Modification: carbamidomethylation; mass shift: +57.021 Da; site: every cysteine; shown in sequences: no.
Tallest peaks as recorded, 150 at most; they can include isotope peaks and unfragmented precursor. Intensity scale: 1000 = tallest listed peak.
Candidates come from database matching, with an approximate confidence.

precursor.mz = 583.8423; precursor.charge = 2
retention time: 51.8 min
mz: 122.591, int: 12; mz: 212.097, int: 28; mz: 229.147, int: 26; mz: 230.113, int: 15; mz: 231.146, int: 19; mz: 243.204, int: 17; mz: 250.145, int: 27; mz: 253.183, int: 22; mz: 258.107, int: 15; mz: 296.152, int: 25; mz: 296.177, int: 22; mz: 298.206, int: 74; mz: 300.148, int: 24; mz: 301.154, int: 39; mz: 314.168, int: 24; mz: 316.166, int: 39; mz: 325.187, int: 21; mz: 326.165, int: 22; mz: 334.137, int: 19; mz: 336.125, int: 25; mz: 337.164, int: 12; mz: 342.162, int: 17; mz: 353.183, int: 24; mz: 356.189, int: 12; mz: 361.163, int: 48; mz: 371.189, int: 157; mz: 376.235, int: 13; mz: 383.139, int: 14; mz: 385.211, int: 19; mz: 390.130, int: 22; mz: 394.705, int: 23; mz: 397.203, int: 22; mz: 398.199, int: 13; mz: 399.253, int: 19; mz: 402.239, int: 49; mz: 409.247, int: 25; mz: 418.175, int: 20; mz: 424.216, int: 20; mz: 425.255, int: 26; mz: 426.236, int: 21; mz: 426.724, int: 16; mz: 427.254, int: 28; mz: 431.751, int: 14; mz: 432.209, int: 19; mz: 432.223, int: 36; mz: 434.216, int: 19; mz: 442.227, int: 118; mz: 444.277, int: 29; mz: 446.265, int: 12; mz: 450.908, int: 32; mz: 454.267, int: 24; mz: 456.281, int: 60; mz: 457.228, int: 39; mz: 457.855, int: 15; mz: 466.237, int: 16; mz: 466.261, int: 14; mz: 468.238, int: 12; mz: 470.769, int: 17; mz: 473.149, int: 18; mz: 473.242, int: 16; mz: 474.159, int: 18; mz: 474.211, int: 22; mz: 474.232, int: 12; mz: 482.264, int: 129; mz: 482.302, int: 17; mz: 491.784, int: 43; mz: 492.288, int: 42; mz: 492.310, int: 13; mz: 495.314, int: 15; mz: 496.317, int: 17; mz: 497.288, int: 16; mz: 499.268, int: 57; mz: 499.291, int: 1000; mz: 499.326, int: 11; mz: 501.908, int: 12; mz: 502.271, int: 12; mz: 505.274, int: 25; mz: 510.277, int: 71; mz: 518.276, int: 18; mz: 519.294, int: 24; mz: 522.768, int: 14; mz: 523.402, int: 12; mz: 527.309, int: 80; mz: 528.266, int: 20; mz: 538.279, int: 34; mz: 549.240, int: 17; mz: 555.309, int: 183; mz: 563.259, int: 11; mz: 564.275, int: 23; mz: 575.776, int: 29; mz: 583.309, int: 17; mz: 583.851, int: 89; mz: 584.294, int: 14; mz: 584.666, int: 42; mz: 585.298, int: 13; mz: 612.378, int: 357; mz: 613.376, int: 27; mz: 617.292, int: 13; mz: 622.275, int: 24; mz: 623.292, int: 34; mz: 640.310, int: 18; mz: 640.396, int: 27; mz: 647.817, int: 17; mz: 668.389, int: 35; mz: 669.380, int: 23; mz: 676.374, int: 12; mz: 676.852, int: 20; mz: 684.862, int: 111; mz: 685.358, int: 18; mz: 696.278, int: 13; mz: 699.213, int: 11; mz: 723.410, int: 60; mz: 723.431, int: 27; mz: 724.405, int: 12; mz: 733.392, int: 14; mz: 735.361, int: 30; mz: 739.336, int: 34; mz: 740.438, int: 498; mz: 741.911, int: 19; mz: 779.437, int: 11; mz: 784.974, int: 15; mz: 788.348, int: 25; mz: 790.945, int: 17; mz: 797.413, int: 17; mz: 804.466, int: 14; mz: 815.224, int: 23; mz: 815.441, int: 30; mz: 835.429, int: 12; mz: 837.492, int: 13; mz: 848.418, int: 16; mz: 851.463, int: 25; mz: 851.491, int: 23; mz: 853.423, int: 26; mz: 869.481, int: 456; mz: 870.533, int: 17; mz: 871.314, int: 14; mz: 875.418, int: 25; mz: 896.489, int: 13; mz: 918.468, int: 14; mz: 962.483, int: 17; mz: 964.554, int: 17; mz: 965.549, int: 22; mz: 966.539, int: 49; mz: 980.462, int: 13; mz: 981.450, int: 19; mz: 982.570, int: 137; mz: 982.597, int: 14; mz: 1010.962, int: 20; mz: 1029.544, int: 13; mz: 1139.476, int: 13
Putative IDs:
1) LALEQIPNLR (very strong)
Modified residues: none; Chemical formula: C52H91N15O15; Theoretical neutral mass: 1165.6819 Da; Error: -10.2 ppm; Share of listed intensity explained: 59%; Cleavages seen: 7 of 9; Order not fixed by the main ion series: N8-R10
Ions assigned: 230.113 -> int. EQ-CO, 258.107 -> int. EQ, 298.206 -> b3+, 314.168 -> int. ALE, 325.187 -> int. IPN, 371.189 -> int. LEQ, 385.211 -> y3-NH3+, 402.239 -> y3+, 409.247 -> b4-H2O+, 426.236 -> y7-H2O++, 426.724 -> y7-NH3++, 427.254 -> b4+, 442.227 -> int. ALEQ, 482.264 -> y4-NH3+, 491.784 -> y8++, 492.288 -> y8++ isotope, 499.291 -> y4+, 527.309 -> y9++, 538.279 -> b5-NH3+, 555.309 -> b5+, 612.378 -> y5+, 613.376 -> y5+ isotope, 640.396 -> a6+, 668.389 -> b6+, 723.410 -> y6-NH3+, 740.438 -> y6+, 851.463 -> y7-H2O+, 869.481 -> y7+, 964.554 -> y8-H2O+, 965.549 -> y8-NH3+, 982.570 -> y8+

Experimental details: Cleaved with trypsin.